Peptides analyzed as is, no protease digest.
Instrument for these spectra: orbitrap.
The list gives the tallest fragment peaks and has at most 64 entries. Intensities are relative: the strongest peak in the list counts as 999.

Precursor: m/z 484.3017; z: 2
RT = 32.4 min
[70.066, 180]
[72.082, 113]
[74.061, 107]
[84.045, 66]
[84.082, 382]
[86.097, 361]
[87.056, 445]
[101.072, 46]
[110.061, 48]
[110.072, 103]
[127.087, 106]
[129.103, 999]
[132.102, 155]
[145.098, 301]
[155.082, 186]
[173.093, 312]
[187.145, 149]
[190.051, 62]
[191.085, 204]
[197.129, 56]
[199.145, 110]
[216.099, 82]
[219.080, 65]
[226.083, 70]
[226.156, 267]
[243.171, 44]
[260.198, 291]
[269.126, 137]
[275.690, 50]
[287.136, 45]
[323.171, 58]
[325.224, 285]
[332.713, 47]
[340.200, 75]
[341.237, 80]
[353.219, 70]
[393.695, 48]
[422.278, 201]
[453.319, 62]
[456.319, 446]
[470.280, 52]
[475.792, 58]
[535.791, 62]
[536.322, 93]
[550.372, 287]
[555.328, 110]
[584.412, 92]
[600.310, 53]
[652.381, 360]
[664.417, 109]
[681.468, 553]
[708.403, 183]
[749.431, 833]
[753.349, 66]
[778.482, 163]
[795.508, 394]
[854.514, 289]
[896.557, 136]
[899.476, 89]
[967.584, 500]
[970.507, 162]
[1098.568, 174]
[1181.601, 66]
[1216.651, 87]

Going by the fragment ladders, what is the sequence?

The neutral mass is 966.589 Da for the 2+ precursor at m/z 484.3017.

y series, C-terminal residue first, counted from water plus a proton (19.018):
y1 132.102: +113.084 = L/I
y2 260.198: +128.096 = K
y4 456.319: +196.121 = a gap that may be P + V (this step gives no order)
y5 584.412: +128.093 = K
y6 681.468: +97.056 = P
y7 795.508: +114.040 = N
y8 896.557: +101.049 = T
MH+ - last y ion: 71.04 = A

b ions read from the N-terminal end; the starting point is a proton (1.007):
b2 173.093: +172.086 = a gap that may be A + T (this step gives no order)
b3 287.136: +114.043 = N
b ion 708.403: +421.267 = a gap (residues unknown)
Delta (MH+ - H2O - last b): 241.18 = a gap that may be K + L/I (this step gives no order)

Combined: ATNPK(196.121 Da)KL. These steps give only the mass of each gap. Mass does not tell L from I, so L stands for either.

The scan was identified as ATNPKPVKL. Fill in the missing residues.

196.121 Da is PV, whose residues add up to 196.121.
Calculated mass 966.586 Da; observed 966.589 Da.

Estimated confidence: 99%
Peak labels: 70.07 [Imm-P], 72.08 [Imm-V], 74.06 [Imm-T], 84.08 [Imm-K-NH3], 86.10 [Imm-L/I], 87.06 [Imm-N], 132.10 [y1], 145.10 [a2], 155.08 [b2-H2O], 173.09 [b2], 243.17 [y2-NH3], 260.20 [y2], 269.13 [b3-H2O], 287.14 [b3], 325.22 [internal-KPV], 340.20 [internal-NPK], 341.24 [y6²⁺], 422.28 [internal-PKPV], 453.32 [internal-KPVK], 456.32 [y4], 475.79 [prec-NH3²⁺], 550.37 [internal-PKPVK], 584.41 [y5], 681.47 [y6], 708.40 [b7], 778.48 [y7-NH3], 795.51 [y7], 896.56 [y8]